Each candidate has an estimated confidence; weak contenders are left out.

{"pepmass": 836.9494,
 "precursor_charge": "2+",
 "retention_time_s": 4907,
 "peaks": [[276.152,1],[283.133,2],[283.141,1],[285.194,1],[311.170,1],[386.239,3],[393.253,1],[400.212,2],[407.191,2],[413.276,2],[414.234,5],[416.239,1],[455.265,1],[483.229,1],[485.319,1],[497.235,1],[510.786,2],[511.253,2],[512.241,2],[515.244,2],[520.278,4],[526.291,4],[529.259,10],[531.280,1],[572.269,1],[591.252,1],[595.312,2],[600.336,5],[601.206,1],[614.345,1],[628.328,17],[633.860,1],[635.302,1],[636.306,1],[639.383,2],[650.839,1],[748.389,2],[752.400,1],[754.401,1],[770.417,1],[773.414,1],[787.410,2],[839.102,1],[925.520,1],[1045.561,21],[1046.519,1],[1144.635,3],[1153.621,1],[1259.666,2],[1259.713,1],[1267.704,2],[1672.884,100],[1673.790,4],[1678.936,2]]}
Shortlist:
- KGDIDVPLSLDLMEK (confident, 99%)
Modified residues: none
Chemical formula: C73H125N17O25S
Precursor mass error: +5.3 ppm
Matched intensity: 78%
From protein: C-22 sterol desaturase ERG5 (erg5, O13820)
Protein positions: 356-370
Organism: Schizosaccharomyces pombe
Residues whose order the peaks leave open: K1-I4, P7-S9, E14-K15
Marked peaks: 276.152 [y2+], 407.191 [y3+], 520.278 [y4+], 635.302 [y5+], 748.389 [y6+], 1045.561 [y9+], 1144.635 [y10+], 1259.666 [y11+], 414.234 [b4+], 529.259 [b5+], 628.328 [b6+], 1153.621 [b11+], 633.860 [b12++], 283.141 [b3-H2O+], 511.253 [b5-H2O+], 512.241 [b5-NH3+], 510.786 [b10-H2O++], 386.239 [a4+], 600.336 [a6+], 1672.884 [precursor+]

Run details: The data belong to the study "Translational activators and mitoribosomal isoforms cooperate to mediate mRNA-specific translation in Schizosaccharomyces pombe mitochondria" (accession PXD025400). The specimen is from Schizosaccharomyces pombe 927. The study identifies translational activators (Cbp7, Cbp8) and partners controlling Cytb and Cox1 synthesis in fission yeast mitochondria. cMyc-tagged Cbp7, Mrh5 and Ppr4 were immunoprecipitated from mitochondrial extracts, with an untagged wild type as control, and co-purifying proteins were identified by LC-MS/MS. Proteins were cut into peptides with trypsin. MS/MS acquired on timsTOF Pro.